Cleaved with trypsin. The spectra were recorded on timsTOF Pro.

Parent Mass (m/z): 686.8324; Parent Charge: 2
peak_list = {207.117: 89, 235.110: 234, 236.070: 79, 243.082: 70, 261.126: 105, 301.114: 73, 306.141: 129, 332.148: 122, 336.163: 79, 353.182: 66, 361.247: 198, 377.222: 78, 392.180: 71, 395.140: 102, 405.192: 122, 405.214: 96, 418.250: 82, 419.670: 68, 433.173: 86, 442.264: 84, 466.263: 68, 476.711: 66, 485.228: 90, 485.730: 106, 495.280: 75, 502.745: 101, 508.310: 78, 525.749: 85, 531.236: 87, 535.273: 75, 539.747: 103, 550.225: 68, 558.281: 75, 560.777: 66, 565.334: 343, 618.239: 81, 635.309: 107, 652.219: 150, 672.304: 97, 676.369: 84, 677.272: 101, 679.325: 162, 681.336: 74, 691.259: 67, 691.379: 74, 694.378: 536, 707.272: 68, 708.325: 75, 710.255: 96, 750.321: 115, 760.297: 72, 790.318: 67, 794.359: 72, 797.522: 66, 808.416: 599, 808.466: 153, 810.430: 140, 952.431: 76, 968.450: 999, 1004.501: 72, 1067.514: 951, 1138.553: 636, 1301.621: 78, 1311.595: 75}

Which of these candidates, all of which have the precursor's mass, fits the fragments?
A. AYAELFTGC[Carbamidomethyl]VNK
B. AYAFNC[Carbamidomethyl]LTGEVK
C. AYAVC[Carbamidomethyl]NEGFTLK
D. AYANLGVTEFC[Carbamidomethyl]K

C, peptide AYAVC[Carbamidomethyl]NEGFTLK.

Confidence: 0.99
Labelled peaks: {"361.25": "y3 +TLK", "508.31": "y4 +F", "565.33": "y5 +G", "694.38": "y6 +E", "808.42": "y7 +N", "968.45": "y8 +C[Carbamidomethyl]", "1067.51": "y9 +V", "1138.55": "y10 +A", "1301.62": "y11 +Y", "235.11": "b2 +AY", "306.14": "b3 +A", "405.21": "b4 +V", "676.37": "y6-H2O", "525.75": "y9-NH3²⁺", "560.78": "y10-H2O²⁺", "790.32": "b7-H2O", "301.11": "int. NEG"}